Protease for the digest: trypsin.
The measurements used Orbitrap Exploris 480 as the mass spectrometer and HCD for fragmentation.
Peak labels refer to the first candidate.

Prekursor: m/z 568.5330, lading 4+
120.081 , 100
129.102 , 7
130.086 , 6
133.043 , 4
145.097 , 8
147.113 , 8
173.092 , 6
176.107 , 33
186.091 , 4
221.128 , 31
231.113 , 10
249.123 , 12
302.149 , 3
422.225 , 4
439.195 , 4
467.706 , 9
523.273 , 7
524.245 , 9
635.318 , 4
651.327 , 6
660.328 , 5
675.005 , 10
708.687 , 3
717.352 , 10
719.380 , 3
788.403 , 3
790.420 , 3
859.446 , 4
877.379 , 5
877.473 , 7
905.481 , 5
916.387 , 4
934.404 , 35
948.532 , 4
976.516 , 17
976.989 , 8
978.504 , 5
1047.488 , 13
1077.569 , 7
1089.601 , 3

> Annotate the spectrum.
{"y1 +K": 147.11, "y4 +SST": 422.23, "y5 +T": 523.27, "y6 +H": 660.33, "y7 +G": 717.35, "y8 +C(cam)": 877.38, "y8^2+": 439.20, "y9 +G": 934.40, "y9^2+": 467.71, "y10 +L": 1047.49, "y10^2+": 524.25, "y18^3+": 651.33, "y19^3+ +A": 675.01, "y20^3+ +T": 708.69, "b2 +FT": 249.12, "y1-H2O": 129.10, "y1-NH3": 130.09, "y9-H2O": 916.39, "b2-H2O": 231.11, "b3-H2O": 302.15, "a2": 221.13, "internal TA-CO": 145.10, "internal TA": 173.09, "imm(F)": 120.08, "imm(C(cam))": 133.04}

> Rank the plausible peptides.
FTASQYRALSVLGC(cam)GHTSSTK - confident, 99%

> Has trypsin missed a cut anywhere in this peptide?
Missed after R7; count 1.

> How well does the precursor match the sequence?
Error in ppm: -3.7 (calculated m/z 568.5351).

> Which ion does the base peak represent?
The signal at m/z 120.081 corresponds to imm(F), namely the immonium ion of phenylalanine.